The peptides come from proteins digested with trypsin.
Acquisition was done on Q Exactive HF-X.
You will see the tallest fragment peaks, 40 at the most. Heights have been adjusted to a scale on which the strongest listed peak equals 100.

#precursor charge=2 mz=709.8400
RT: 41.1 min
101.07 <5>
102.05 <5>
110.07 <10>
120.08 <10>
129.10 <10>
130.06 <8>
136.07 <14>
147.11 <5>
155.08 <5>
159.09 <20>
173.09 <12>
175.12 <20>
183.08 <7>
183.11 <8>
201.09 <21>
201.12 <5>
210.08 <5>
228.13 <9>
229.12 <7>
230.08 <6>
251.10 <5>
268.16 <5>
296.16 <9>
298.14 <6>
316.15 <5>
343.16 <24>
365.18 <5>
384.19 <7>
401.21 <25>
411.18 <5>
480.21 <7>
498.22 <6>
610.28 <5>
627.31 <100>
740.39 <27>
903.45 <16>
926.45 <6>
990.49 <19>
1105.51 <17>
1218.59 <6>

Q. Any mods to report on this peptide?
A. Negative.

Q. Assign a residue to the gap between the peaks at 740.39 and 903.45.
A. The peaks are 163.06 apart, matching tyrosine (Y) with residue mass 163.06.

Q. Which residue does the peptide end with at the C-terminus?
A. The residue is arginine (R).

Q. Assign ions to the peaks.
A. 627.31: y5 | 740.39: y6 | 401.21: y3 | 201.09: b2 | 175.12: y1 | 990.49: y8 | 1105.51: y9 | 903.45: y7 | 136.07: Y immonium | 173.09: a2 | 296.16: b3-H2O | 229.12: internal LD | 183.08: b2-H2O | 384.19: y3-NH3 | 1218.59: y10 | 298.14: internal LDS-H2O | 498.22: b5-H2O | 411.18: b4-H2O | 201.12: internal LD-CO | 102.05: a1 | 610.28: y5-NH3 | 316.15: internal LDS | 251.10: internal SY

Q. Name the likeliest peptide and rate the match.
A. EALDSYIPEPER
ID confidence: 90%
Other possibilities: none in contention

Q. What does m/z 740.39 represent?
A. The ion y6 gives the peak at m/z 740.39; it corresponds to the last 6 residues (IPEPER), charge 1+.

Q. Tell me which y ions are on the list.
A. y1, y3, y5, y6, y7, y8, y9 and y10.

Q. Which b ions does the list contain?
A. b2.

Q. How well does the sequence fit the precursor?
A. The deviation from the calculated m/z of 709.8435 is -5.0 ppm.